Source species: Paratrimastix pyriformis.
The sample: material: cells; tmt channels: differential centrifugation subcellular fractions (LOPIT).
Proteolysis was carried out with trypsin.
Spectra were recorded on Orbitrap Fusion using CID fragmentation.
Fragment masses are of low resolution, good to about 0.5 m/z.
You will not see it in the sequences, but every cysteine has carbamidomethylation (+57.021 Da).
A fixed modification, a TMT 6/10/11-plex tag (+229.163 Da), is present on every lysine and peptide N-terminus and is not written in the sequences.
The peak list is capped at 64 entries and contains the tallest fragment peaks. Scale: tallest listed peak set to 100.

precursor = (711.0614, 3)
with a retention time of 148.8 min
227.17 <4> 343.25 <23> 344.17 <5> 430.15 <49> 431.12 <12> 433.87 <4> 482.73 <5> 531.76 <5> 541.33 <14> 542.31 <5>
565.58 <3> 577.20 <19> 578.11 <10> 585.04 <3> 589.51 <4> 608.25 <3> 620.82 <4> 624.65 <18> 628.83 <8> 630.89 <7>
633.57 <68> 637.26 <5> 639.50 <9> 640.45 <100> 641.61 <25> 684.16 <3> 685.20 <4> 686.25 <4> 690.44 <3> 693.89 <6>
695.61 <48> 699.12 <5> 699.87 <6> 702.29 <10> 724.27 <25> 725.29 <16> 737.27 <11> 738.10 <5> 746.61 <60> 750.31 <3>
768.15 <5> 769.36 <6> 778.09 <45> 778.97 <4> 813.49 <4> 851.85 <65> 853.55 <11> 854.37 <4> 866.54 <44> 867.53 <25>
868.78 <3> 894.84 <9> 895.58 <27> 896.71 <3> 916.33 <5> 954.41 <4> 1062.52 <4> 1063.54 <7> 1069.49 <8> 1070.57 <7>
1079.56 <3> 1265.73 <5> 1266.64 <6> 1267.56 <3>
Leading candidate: LVVVPEPVDTEFFSPAR
Match probability: 0.99
Mods: only the fixed ones; Elemental formula: C97[13C]4H156N21[15N]O28; Calculated mass: 2130.1564 Da; Taxon: Paratrimastix pyriformis; Observed mass: 2130.162 Da; Residues whose order the peaks leave open: L1-V3, P5-E6, S14-R17
Interpreted peaks: 343.25 [y3+ or b1+], 430.15 [y4+], 431.12 [y4+ isotope], 531.76 [b8++], 541.33 [b3+], 542.31 [b3+ isotope], 577.20 [y5+], 585.04 [y10++], 589.51 [b9++], 624.65 [y11-H2O++ or y11-NH3++], 630.89 [b10-H2O++], 633.57 [y11++], 640.45 [b4+], 641.61 [b4+ isotope], 695.61 [b11-H2O++], 724.27 [y6+], 725.29 [y6+ isotope], 737.27 [y13-H2O++ or b5+], 746.61 [y13++], 778.09 [b12++], 851.85 [b13++], 853.55 [y7+], 854.37 [y7+ isotope], 866.54 [b6+], 867.53 [b6+ isotope], 894.84 [y16++ or b14++], 954.41 [y8+], 1062.52 [b8+], 1069.49 [y9+], 1070.57 [y9+ isotope], 1265.73 [y11+]